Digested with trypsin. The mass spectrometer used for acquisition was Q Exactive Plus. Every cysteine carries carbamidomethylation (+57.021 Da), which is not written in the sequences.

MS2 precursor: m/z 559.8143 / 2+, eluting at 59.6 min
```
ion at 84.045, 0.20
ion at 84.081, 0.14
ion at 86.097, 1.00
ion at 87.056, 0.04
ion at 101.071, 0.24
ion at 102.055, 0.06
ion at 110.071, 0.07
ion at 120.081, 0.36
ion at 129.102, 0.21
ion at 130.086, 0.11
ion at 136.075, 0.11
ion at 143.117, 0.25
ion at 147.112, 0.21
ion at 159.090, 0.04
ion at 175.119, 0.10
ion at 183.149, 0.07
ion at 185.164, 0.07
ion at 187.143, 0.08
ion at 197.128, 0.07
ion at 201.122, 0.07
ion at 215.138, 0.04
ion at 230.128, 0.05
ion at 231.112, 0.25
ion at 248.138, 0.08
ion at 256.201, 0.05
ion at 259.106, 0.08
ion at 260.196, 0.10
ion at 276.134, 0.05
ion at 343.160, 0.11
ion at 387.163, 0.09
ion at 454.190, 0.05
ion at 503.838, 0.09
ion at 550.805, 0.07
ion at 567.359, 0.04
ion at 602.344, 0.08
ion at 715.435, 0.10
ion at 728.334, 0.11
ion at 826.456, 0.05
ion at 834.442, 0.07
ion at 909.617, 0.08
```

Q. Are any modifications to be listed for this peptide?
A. No modification to report.

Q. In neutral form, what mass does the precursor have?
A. Applying (m/z − 1.00728) × 2 yields 1117.614 Da.

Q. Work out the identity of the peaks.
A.
m/z 147.112: y1
m/z 260.196: y2
m/z 602.344: y5
m/z 715.435: y6
m/z 276.134: b2
m/z 129.102: y1-H2O
m/z 130.086: y1-NH3
m/z 826.456: y7-NH3
m/z 259.106: b2-NH3
m/z 387.163: b3-NH3
m/z 728.334: b6-H2O
m/z 101.071: a1
m/z 248.138: a2
m/z 550.805: precursor-H2O++
m/z 343.160: internal LND
m/z 84.045: imm Q-NH3
m/z 84.081: imm K-NH3
m/z 86.097: imm L/I
m/z 87.056: imm N
m/z 120.081: imm F

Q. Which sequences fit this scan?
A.
1) QFQLNDLLK (very high)